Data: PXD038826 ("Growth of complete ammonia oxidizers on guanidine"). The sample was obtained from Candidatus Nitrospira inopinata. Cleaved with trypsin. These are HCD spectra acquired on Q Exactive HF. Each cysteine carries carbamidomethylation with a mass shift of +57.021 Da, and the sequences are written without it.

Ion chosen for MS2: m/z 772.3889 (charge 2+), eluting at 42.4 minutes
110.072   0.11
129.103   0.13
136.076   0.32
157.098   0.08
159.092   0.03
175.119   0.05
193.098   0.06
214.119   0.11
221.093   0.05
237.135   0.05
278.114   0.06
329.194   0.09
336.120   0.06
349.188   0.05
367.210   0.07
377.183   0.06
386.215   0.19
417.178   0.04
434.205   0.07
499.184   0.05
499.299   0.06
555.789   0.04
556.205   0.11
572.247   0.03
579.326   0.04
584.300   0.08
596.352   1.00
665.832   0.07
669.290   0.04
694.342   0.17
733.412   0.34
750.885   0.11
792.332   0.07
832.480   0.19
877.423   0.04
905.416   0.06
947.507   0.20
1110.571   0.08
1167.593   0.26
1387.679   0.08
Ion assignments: 175.12 [y1] | 329.19 [y3] | 386.22 [y4] | 499.30 [y5] | 596.35 [y6] | 733.41 [y7] | 367.21 [y7 2+] | 832.48 [y8] | 947.51 [y9] | 1110.57 [y10] | 555.79 [y10 2+] | 1167.59 [y11] | 584.30 [y11 2+] | 665.83 [y12 2+] | 1387.68 [y13] | 694.34 [y13 2+] | 157.10 [b1] | 214.12 [b2] | 377.18 [b3] | 434.21 [b4] | 579.33 [y6-NH3] | 129.10 [a1] | 349.19 [a3] | 193.10 [int(GY-CO)] | 221.09 [int(GY)] | 237.14 [int(VH)] | 278.11 [int(GYG)] | 336.12 [int(GYD)] | 499.18 [int(YGYD)] | 110.07 [immonium H] | 136.08 [immonium Y]
Proposed peptide: (carb)-IGYGYDVHPLGPGR (good, 85%)
Modified residues: carbamylation on the N-terminus | Monoisotopic mass: 1542.7579 Da | Bond coverage: 12 of 13 | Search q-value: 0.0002 | Source protein: 2-C-methyl-D-erythritol 2,4-cyclodiphosphate synthase (ispF, A0A0S4KXW8) | Residues: 3-16 | Taxon: Candidatus Nitrospira | Residues the ladder does not order: P12-G13